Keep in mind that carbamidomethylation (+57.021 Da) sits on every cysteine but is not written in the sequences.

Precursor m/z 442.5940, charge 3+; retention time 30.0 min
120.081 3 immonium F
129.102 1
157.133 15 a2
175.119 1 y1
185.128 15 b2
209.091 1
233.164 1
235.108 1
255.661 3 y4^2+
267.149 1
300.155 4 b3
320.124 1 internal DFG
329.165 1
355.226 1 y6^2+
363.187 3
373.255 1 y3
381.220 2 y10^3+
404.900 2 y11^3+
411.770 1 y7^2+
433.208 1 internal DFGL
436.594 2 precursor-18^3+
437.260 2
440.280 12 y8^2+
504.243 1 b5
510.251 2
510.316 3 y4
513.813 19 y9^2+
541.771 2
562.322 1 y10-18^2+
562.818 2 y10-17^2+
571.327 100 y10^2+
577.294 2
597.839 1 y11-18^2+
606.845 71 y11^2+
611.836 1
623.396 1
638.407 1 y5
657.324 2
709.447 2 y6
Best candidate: LADFGLAKHVVR
Match confidence: near certain, 99%
Calculated mass: 1324.7616 Da
Precursor error: -1.0 ppm
Explained intensity: 93%
Cleavages seen: 10 of 11
Neutral mass: 1324.760 Da
Stretches of unproven order: none

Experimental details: Frag. method: HCD. These are synthetic peptides, not a digest.